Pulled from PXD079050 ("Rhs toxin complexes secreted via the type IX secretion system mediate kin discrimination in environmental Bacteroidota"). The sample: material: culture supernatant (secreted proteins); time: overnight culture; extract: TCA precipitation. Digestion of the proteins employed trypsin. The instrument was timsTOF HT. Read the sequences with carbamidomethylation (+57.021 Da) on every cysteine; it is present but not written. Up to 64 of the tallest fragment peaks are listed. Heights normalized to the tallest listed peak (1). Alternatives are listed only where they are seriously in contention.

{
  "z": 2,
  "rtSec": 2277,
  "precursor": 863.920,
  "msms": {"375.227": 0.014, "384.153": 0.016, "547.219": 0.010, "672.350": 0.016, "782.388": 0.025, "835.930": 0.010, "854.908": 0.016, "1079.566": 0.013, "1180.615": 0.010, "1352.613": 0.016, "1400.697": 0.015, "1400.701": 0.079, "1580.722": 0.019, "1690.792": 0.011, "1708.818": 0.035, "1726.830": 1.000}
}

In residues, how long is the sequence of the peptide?
Peptide length = 14 residues.

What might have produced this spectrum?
{"YYGYTGAFRCLVEK": "99%"}

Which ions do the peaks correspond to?
- 375.227: y3
- 1079.566: y9
- 1180.615: y10
- 672.350: y11++
- 1400.701: y12
- 782.388: y13++
- 384.153: b3
- 547.219: b4
- 1352.613: b11
- 1580.722: b13
- 854.908: precursor-H2O++
- 1726.830: precursor

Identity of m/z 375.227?
The ion y3 gives the peak at m/z 375.227; it corresponds to the last 3 residues (VEK), charge 1+.

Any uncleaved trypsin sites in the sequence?
n = 1; after R9.